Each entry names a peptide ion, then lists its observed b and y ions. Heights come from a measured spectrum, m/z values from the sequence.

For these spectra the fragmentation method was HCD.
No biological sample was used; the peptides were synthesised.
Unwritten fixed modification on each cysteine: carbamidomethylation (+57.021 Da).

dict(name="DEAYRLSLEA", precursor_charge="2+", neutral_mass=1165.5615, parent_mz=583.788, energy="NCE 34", data=[(219.098,12,"y2+"),(245.077,100,"b2+"),(316.114,21,"b3+"),(318.143,1,"b5++"),(332.182,4,"y3+"),(374.685,2,"b6++"),(418.201,6,"b7++"),(635.278,24,"b5+"),(688.399,17,"y6+"),(748.362,12,"b6+"),(835.394,56,"b7+"),(851.462,43,"y7+"),(922.499,81,"y8+"),(948.479,71,"b8+"),(1077.521,18,"b9+")])

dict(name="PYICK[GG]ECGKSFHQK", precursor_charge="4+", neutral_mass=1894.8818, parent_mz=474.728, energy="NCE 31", data=[(147.113,32,"y1+"),(206.619,8,"y3++"),(261.123,100,"b2+"),(275.171,26,"y2+"),(323.669,8,"y5++"),(331.164,4,"y8+++"),(374.207,32,"b3+"),(387.716,4,"y6++"),(412.230,25,"y3+"),(416.227,19,"y7++"),(453.213,6,"b6++"),(496.243,85,"y8++"),(508.234,25,"y11+++"),(534.238,20,"b4+"),(545.929,26,"y12+++"),(559.299,10,"y4+"),(560.764,47,"y9++"),(600.284,15,"y13+++"),(646.331,44,"y5+"),(681.833,33,"y10++"),(761.848,87,"y11++"),(811.366,4,"b12++"),(818.390,13,"y12++"),(831.447,12,"y7+"),(991.478,5,"y8+"),(1120.520,5,"y9+")])

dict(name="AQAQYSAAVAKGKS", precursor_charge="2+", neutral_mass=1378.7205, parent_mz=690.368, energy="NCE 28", data=[(200.103,100,"b2+"),(271.140,37,"b3+"),(399.199,21,"b4+"),(490.298,33,"y5+"),(555.301,8,"y11++"),(562.262,14,"b5+"),(589.367,13,"y6+"),(590.820,43,"y12++"),(649.294,4,"b6+"),(654.849,11,"y13++"),(660.404,14,"y7+"),(720.331,3,"b7+"),(731.441,14,"y8+"),(791.368,4,"b8+"),(818.473,33,"y9+"),(890.437,6,"b9+"),(981.536,29,"y10+"),(1109.595,12,"y11+"),(1180.632,26,"y12+")])

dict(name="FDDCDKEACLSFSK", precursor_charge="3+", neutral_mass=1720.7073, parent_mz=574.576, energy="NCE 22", data=[(147.113,2,"y1+"),(234.145,3,"y2+"),(263.103,26,"b2+"),(291.168,1,"y5++"),(371.184,5,"y6++"),(378.130,6,"b3+"),(381.213,2,"y3+"),(406.702,2,"y7++"),(455.666,4,"b7++"),(468.245,13,"y4+"),(491.185,6,"b8++"),(535.271,3,"y9++"),(538.160,1,"b4+"),(571.200,8,"b9++"),(581.329,14,"y5+"),(592.784,8,"y10++"),(627.742,2,"b10++"),(653.187,2,"b5+"),(671.258,1,"b11++"),(672.800,17,"y11++"),(730.313,100,"y12++"),(741.360,11,"y6+"),(787.827,71,"y13++"),(812.397,5,"y7+"),(910.325,2,"b7+"),(941.440,2,"y8+"),(981.362,3,"b8+"),(1141.392,2,"b9+")])

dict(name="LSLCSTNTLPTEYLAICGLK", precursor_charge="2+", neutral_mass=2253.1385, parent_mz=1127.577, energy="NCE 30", data=[(147.113,2,"y1+"),(201.123,10,"b2+"),(314.207,4,"b3+"),(317.218,11,"y3+"),(474.238,8,"b4+"),(477.249,53,"y4+"),(590.333,28,"y5+"),(661.370,27,"y6+"),(774.454,12,"y7+"),(877.408,7,"b8+"),(937.518,12,"y8+"),(990.492,4,"b9+"),(1066.560,6,"y9+"),(1167.608,4,"y10+"),(1264.661,100,"y11+"),(1377.745,13,"y12+"),(1478.792,6,"y13+"),(1592.835,4,"y14+")])

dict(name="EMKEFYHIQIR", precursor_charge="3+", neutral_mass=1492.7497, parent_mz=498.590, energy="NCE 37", data=[(175.119,34,"y1+"),(265.176,1,"y4++"),(288.203,15,"y2+"),(333.706,60,"y5++"),(389.185,3,"b3+"),(415.238,15,"y6++"),(416.262,71,"y3+"),(483.213,3,"b7++"),(488.772,9,"y7++"),(518.228,3,"b4+"),(529.346,100,"y4+"),(553.293,8,"y8++"),(617.341,9,"y9++"),(666.405,42,"y5+"),(829.468,15,"y6+"),(976.536,12,"y7+"),(1105.579,8,"y8+")])

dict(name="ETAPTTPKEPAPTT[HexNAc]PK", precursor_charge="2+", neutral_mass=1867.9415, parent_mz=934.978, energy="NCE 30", data=[(147.113,4,"y1+"),(231.098,3,"b2+"),(244.166,100,"y2+"),(302.135,8,"b3+"),(601.283,13,"b6+"),(661.335,4,"b13++"),(784.414,21,"y13++"),(914.483,9,"y7+"),(955.473,28,"b9+"),(1123.563,32,"b11+"),(1268.673,23,"y10+"),(1321.663,5,"b13+")])

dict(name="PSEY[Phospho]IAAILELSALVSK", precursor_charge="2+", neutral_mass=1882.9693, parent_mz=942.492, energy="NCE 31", data=[(147.113,6,"y1+"),(185.092,10,"b2+"),(234.145,35,"y2+"),(314.135,24,"b3+"),(333.213,26,"y3+"),(446.297,19,"y4+"),(517.334,17,"y5+"),(557.164,100,"b4+"),(604.366,32,"y6+"),(670.248,60,"b5+"),(717.451,23,"y7+"),(741.286,41,"b6+"),(812.323,58,"b7+"),(846.493,31,"y8+"),(925.407,45,"b8+"),(959.577,75,"y9+"),(1038.491,14,"b9+"),(1072.661,43,"y10+"),(1143.698,46,"y11+"),(1167.533,15,"b10+"),(1214.735,57,"y12+"),(1280.617,4,"b11+"),(1327.820,16,"y13+"),(1367.649,1,"b12+"),(1551.771,1,"b14+"),(1570.849,8,"y14+"),(1699.892,2,"y15+"),(1786.924,2,"y16+")])

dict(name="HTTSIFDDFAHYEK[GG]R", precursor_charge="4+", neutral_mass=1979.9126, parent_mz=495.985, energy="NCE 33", data=[(175.119,14,"y1+"),(239.114,18,"b2+"),(417.257,22,"y2+"),(423.714,39,"y5++"),(427.194,60,"b4+"),(459.233,18,"y6++"),(532.767,28,"y7++"),(540.278,32,"b5+"),(546.299,20,"y3+"),(590.281,42,"y8++"),(647.794,100,"y9++"),(709.363,57,"y4+"),(721.328,72,"y10++"),(821.386,15,"y12++"),(846.422,42,"y5+"),(917.459,21,"y6+"),(1064.527,4,"y7+")])